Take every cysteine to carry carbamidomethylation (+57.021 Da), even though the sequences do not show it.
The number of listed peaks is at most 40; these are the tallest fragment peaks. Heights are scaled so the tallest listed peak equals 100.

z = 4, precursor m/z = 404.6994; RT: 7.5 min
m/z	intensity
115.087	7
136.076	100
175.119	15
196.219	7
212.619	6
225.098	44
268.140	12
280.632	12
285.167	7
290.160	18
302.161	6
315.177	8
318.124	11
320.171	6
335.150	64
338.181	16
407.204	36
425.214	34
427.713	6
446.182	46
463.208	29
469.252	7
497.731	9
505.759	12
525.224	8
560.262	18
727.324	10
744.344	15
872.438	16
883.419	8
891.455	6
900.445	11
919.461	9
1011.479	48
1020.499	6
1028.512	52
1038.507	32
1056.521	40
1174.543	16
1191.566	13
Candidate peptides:
1. HSLSYQRPSPQCR, firm, 99%
Modified residues: only the fixed ones
Molecular formula: C67H106N24O21S
Precursor mass error: -0.0 ppm
From protein: Glycoside hydrolase family 125 protein (SMACR_07631, A0A8S8ZT88)
Location: 57-69
Taxon: Sordaria macrospora
Measured neutral mass: 1614.768 Da
Order not fixed by the main ion series: H1-S2, P8-S9
Fragment matches:
115.087	7	?
136.076	100	imm. Y
175.119	15	y1
196.219	7	?
212.619	6	?
225.098	44	b2
268.140	12	?
280.632	12	y4 2+
285.167	7	internal QR
290.160	18	?
302.161	6	?
315.177	8	?
318.124	11	y2-NH3
320.171	6	b3-H2O
335.150	64	y2
338.181	16	b3
407.204	36	b4-H2O
425.214	34	b4
427.713	6	b7-H2O 2+
446.182	46	y3-NH3
463.208	29	y3
469.252	7	internal QRPS
497.731	9	?
505.759	12	?
525.224	8	?
560.262	18	y4
727.324	10	y6-NH3
744.344	15	y6
872.438	16	b7
883.419	8	y7-NH3
891.455	6	?
900.445	11	y7
919.461	9	?
1011.479	48	y8-NH3
1020.499	6	?
1028.512	52	y8
1038.507	32	b9-H2O
1056.521	40	b9
1174.543	16	y9-NH3
1191.566	13	y9

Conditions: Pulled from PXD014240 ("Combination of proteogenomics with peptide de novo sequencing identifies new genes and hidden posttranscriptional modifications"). Species of origin: Sordaria macrospora. Recorded for this sample: strain: R19027 (wild type); genotype: wild type; genome: PRJNA391581; material: mycelium; time: 7 days; medium: BMM liquid medium; method: trypsin digestion, pH 8. Proteins were subjected to digestion with trypsin.